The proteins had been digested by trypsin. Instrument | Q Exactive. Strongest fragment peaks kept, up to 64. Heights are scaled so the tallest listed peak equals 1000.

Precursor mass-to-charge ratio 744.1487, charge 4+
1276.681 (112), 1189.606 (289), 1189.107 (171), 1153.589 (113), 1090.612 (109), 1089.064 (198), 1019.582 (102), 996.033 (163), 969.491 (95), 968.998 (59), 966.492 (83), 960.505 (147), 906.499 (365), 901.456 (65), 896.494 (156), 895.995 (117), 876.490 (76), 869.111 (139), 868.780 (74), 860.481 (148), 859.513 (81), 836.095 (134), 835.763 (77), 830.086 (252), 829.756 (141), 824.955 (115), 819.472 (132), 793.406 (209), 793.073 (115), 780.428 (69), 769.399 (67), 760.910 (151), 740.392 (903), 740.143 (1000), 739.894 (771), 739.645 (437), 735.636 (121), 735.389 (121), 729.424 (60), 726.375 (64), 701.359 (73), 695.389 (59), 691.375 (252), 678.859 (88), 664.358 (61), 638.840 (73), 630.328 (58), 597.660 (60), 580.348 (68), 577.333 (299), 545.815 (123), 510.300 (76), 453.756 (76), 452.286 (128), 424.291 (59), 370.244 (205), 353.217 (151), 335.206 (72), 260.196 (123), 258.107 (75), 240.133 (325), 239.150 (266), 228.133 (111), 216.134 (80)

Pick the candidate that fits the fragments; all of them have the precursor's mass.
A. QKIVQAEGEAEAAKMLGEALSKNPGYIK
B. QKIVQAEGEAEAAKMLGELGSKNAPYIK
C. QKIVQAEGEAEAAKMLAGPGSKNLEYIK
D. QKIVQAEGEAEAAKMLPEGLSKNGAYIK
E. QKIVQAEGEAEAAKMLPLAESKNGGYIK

A
Count of matched b and y ions: 30 for A, 23 for B, 21 for C, 21 for D and 21 for E.

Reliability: 0.99
Identified fragments: y2 at 260.196, y5 at 577.333, y6 at 691.375, y7 at 819.472, y8 at 906.499, y8 2+ at 453.756, y9 at 1019.582, y9 2+ at 510.300, y10 at 1090.612, y10 2+ at 545.815, y12 at 1276.681, y12 2+ at 638.840, y13 2+ at 695.389, y14 2+ at 760.910, y15 2+ at 824.955, y16 2+ at 860.481, y17 2+ at 895.995, y17 3+ at 597.660, y18 2+ at 960.505, y19 2+ at 996.033, y19 3+ at 664.358, y21 2+ at 1089.064, y21 3+ at 726.375, y22 2+ at 1153.589, y22 3+ at 769.399, y23 2+ at 1189.107, y23 3+ at 793.073, y24 3+ at 835.763, y25 3+ at 868.780, b3 at 370.244, y12-NH3 2+ at 630.328, b2-H2O at 239.150, b2-NH3 at 240.133, b3-NH3 at 353.217, b4-NH3 at 452.286, b5-NH3 at 580.348, b7-NH3 at 780.428, b9-NH3 at 966.492, b19-H2O 2+ at 968.998, b19-NH3 2+ at 969.491, precursor-H2O 4+ at 739.645, precursor-NH3 4+ at 739.894, SK internal at 216.134, VQ internal at 228.133, AEG internal at 258.107, precursor-NH3 4+ isotope at 740.143, precursor-NH3 4+ 2nd isotope at 740.392, y23 3+ isotope at 793.406, y24 3+ isotope at 836.095, y25 3+ isotope at 869.111, y17 2+ isotope at 896.494, y23 2+ isotope at 1189.606